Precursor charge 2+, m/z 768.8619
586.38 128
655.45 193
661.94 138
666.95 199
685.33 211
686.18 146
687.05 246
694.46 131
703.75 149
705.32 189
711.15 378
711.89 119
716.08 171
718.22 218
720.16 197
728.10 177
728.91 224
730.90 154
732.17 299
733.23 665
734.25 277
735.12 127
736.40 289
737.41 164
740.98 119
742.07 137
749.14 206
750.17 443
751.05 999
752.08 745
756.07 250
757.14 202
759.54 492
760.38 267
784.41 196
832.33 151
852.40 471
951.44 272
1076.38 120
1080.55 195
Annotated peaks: 705.32 [y6]; 852.40 [y7 +F]; 951.44 [y8 +V]; 1080.55 [y9 +E]; 586.38 [b5]; 685.33 [b6 +V]; 832.33 [b7 +F]; 1076.38 [b9 +ED]; 759.54 [precursor-H2O++]
Rank 1: LEDVEVFEDAQSR (high, 99%)
Mods: none | Chemical formula: C65H101N17O26 | Calculated monoisotopic mass: 1535.7104 Da | Mass error: -0.7 ppm | Intensity explained: 21% | Backbone bonds with an ion: 5 of 12 | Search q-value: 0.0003

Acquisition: Enzyme: trypsin. Fragmentation mode: CID. Fragment m/z values are accurate only to about 0.5.